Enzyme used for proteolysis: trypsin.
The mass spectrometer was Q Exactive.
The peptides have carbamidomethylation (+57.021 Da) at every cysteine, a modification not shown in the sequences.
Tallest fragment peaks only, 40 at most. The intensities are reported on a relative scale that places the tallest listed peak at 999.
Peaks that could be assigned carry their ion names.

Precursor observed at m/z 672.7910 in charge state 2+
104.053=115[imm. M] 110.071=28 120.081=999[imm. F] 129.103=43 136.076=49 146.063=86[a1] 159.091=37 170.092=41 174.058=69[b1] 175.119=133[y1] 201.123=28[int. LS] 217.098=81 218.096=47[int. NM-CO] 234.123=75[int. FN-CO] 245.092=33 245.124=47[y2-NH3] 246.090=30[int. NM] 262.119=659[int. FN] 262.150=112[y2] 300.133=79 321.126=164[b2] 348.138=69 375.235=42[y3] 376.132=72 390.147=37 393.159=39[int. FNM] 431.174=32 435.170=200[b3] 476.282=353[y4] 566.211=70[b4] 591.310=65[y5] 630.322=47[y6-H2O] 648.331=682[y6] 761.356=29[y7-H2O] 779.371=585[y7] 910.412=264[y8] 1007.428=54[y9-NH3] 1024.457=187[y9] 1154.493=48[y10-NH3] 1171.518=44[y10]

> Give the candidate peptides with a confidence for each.
#1 [Acetyl]-MFNMMGDTLSR	99%

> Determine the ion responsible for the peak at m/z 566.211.
m/z 566.211 = b4; the first 4 residues (MFNM), charge 1+.

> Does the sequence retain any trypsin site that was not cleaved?
The peptide contains none.

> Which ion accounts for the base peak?
The identity of the m/z 120.081 peak is imm. F: the immonium ion of phenylalanine.

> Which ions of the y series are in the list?
y1, y2, y3, y4, y5, y6, y7, y8, y9 and y10.